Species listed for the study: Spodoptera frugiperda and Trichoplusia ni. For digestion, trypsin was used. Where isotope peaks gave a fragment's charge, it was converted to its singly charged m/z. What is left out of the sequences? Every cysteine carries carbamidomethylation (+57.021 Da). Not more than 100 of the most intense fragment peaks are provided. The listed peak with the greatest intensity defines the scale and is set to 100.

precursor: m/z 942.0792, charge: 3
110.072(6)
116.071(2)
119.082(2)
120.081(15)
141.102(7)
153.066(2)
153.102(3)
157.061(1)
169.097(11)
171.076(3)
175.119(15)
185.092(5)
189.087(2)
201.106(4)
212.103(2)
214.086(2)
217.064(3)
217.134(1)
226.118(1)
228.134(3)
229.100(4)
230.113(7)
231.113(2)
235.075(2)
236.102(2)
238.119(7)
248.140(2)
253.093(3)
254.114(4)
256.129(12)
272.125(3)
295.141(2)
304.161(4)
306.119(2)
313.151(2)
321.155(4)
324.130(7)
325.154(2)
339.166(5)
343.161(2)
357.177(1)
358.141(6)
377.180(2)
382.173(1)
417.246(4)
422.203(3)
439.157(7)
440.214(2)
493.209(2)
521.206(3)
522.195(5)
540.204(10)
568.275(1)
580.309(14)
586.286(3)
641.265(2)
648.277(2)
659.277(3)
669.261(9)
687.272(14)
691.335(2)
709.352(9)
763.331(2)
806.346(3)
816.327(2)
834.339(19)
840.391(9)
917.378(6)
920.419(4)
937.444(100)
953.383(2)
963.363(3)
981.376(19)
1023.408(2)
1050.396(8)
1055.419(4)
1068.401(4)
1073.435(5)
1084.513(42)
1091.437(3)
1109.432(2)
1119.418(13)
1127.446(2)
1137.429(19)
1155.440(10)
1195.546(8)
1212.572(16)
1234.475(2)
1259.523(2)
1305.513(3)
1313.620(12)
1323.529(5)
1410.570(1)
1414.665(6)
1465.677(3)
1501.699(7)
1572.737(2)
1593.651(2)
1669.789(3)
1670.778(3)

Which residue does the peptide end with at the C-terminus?
The residue is arginine (R).

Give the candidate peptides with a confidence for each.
{"DAHDTFFM(ox)SSPASTTQFPMEYLER": "secure"}

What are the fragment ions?
110.072 → imm. H
120.081 → imm. F
141.102 → internal PA-CO
169.097 → internal PA
171.076 → internal ST-H2O
175.119 → y1
185.092 → internal SP
189.087 → internal ST
201.106 → internal PM-CO
212.103 → internal TQ-H2O
217.064 → internal M(ox)S-H2O
229.100 → internal PM
230.113 → internal TQ
235.075 → internal M(ox)S
238.119 → internal SPA-H2O
253.093 → internal HD
254.114 → internal SSP-H2O
256.129 → internal SPA
272.125 → internal SSP
304.161 → y2
306.119 → b3-H2O
324.130 → b3
343.161 → internal SSPA
357.177 → internal PAST
358.141 → internal PME
377.180 → internal TQF
417.246 → y3
439.157 → b4
521.206 → internal PMEY
522.195 → b5-H2O
540.204 → b5
580.309 → y4
586.286 → internal PASTTQ
659.277 → a6
669.261 → b6-H2O
687.272 → b6
691.335 → y5-H2O
709.352 → y5
763.331 → internal PMEYLE
806.346 → a7
816.327 → b7-H2O
834.339 → b7
840.391 → y6
917.378 → b8-CH4SO
920.419 → y7-NH3
937.444 → y7
953.383 → a8
963.363 → b8-H2O
981.376 → b8
1050.396 → b9-H2O
1068.401 → b9
1084.513 → y8
1091.437 → b10-CH4SO
1127.446 → a10
1137.429 → b10-H2O
1155.440 → b10
1195.546 → y9-NH3
1212.572 → y9
1234.475 → b11-H2O
1305.513 → b12-H2O
1313.620 → y10
1323.529 → b12
1410.570 → b13
1414.665 → y11
1501.699 → y12
1572.737 → y13
1669.789 → y14

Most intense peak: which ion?
m/z: 937.444 | Ion: y7 | Description: the last 7 residues (PMEYLER), charge 1+

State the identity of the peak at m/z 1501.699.
That's y12 at m/z 1501.699, in other words the last 12 residues (STTQFPMEYLER), charge 1+.

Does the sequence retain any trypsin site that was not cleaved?
None were missed.